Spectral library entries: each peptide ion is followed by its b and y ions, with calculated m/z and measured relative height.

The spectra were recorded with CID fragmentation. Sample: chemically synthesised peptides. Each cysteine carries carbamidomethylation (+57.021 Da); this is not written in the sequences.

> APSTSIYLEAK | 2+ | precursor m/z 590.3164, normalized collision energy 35
169.097  19 [b2]; 218.150  109 [y2]; 256.129  34 [b3]; 312.174  3 [y5++]; 347.193  43 [y3]; 357.177  38 [b4];
412.232  3 [y7++]; 444.209  38 [b5]; 460.277  72 [y4]; 506.271  20 [y9++]; 554.798  1000 [y10++]; 557.293  71 [b6];
623.340  290 [y5]; 720.356  28 [b7]; 736.424  198 [y6]; 823.456  365 [y7]; 833.440  36 [b8]; 924.504  191 [y8];
962.483  159 [b9]; 1011.536  542 [y9]; 1033.520  26 [b10]; 1108.589  15 [y10]

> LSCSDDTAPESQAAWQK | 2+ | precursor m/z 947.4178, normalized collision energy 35
275.171  6 [y2]; 361.154  4 [b3]; 448.186  6 [b4]; 461.251  63 [y3]; 474.233  2 [y8++]; 522.759  2 [y9++];
532.288  53 [y4]; 558.278  1 [y10++]; 563.213  26 [b5]; 603.325  65 [y5]; 666.315  7 [y12++]; 678.240  38 [b6];
731.383  29 [y6]; 767.344  3 [y14++]; 779.288  43 [b7]; 818.416  70 [y7]; 847.360  59 [y15++]; 850.325  265 [b8];
890.876  13 [y16++]; 947.378  1 [b9]; 947.458  1 [y8]; 1044.511  1000 [y9]; 1076.420  21 [b10]; 1115.548  175 [y10];
1163.452  11 [b11]; 1216.596  81 [y11]; 1291.511  26 [b12]; 1331.623  56 [y12]; 1362.548  29 [b13]; 1433.585  52 [b14];
1446.650  19 [y13]; 1533.682  25 [y14]; 1619.664  33 [b15]; 1693.712  1 [y15]; 1747.723  17 [b16]

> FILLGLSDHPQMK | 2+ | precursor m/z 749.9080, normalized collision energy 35
261.160  188 [b2]; 278.153  39 [y2]; 374.244  262 [b3]; 378.179  7 [y6++]; 406.212  24 [y3]; 421.695  17 [y7++];
478.237  23 [y8++]; 487.328  61 [b4]; 498.779  6 [b9++]; 503.265  505 [y4]; 506.748  79 [y9++]; 544.349  172 [b5];
547.306  23 [b10++]; 563.290  205 [y10++]; 611.335  59 [b11++]; 619.832  609 [y11++]; 640.324  330 [y5]; 657.433  150 [b6];
676.374  114 [y12++]; 676.855  114 [b12++]; 744.465  2 [b7]; 755.350  38 [y6]; 842.383  496 [y7]; 859.492  100 [b8];
955.467  232 [y8]; 996.551  473 [b9]; 1012.488  1000 [y9]; 1093.604  29 [b10]; 1125.572  311 [y10]; 1221.663  80 [b11];
1238.656  163 [y11]; 1351.740  15 [y12]; 1352.703  109 [b12]

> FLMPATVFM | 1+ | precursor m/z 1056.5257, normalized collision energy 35
297.127  7 [y2]; 392.200  23 [b3]; 396.195  2 [y3]; 489.253  5 [b4]; 497.243  18 [y4]; 560.290  74 [b5];
568.280  21 [y5]; 661.338  116 [b6]; 665.333  1000 [y6]; 760.406  831 [b7]; 796.373  296 [y7]; 907.475  400 [b8];
909.457  5 [y8]

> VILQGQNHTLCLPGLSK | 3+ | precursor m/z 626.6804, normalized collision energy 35
213.160  194 [b2]; 234.145  12 [y2]; 251.155  10 [y5++]; 326.244  74 [b3]; 347.229  4 [y3]; 387.713  16 [y7++];
404.250  1 [y4]; 444.255  6 [y8++]; 445.746  9 [b8++]; 454.302  217 [b4]; 494.778  16 [y9++]; 496.270  40 [b9++];
501.303  81 [y5]; 511.324  24 [b5]; 552.812  61 [b10++]; 563.308  59 [y10++]; 614.387  142 [y6]; 620.329  30 [y11++];
632.827  13 [b11++]; 639.382  14 [b6]; 684.359  49 [y12++]; 689.369  34 [b12++]; 712.869  1000 [y13++]; 737.895  9 [b13++];
753.425  6 [b7]; 766.406  4 [b14++]; 774.418  139 [y7]; 776.899  780 [y14++]; 822.948  22 [b15++]; 866.464  6 [b16++];
887.502  25 [y8]; 889.983  135 [y16++]; 890.484  135 [b8]; 988.550  6 [y9]; 991.532  7 [b9]; 1104.616  7 [b10];
1125.609  2 [y10]; 1239.651  4 [y11]; 1377.731  3 [b12]; 1424.731  2 [y13]

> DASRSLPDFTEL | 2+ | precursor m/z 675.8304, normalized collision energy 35
261.145  35 [y2]; 274.103  2 [b3]; 315.664  3 [b6++]; 362.192  93 [y3]; 364.190  2 [b7++]; 421.704  2 [b8++];
430.204  29 [b4]; 495.238  42 [b9++]; 509.261  39 [y4]; 517.237  43 [b5]; 539.282  3 [y9++]; 545.762  114 [b10++];
582.798  14 [y10++]; 610.283  398 [b11++]; 618.317  20 [y11++]; 624.288  18 [y5]; 630.321  1000 [b6]; 721.340  821 [y6];
727.373  30 [b7]; 834.424  25 [y7]; 842.400  86 [b8]; 921.456  28 [y8]; 989.469  333 [b9]; 1077.557  7 [y9];
1090.516  237 [b10]; 1164.589  7 [y10]; 1219.559  42 [b11]; 1235.627  1 [y11]

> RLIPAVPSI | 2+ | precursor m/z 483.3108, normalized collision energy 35
219.134  14 [y2]; 240.668  1 [b4++]; 270.192  3 [b2]; 316.187  788 [y3]; 325.721  3 [b6++]; 374.247  26 [b7++];
383.277  64 [b3]; 415.255  8 [y4]; 417.763  14 [b8++]; 480.329  1 [b4]; 551.366  11 [b5]; 583.345  62 [y6];
650.435  1000 [b6]; 696.429  1 [y7]; 747.488  1 [b7]; 809.513  1 [y8]; 834.520  17 [b8]

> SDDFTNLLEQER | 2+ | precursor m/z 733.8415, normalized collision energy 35
304.162  115 [y2]; 318.093  125 [b3]; 394.219  1 [y6++]; 432.220  390 [y3]; 451.241  8 [y7++]; 465.162  74 [b4];
501.764  12 [y8++]; 561.263  1000 [y4]; 566.209  130 [b5]; 575.299  38 [y9++]; 632.812  90 [y10++]; 674.347  996 [y5];
680.252  80 [b6]; 690.326  14 [y11++]; 787.431  267 [y6]; 793.336  326 [b7]; 901.474  415 [y7]; 906.420  299 [b8];
1002.521  382 [y8]; 1035.463  168 [b9]; 1149.590  82 [y9]; 1163.521  88 [b10]; 1264.617  28 [y10]; 1292.564  94 [b11]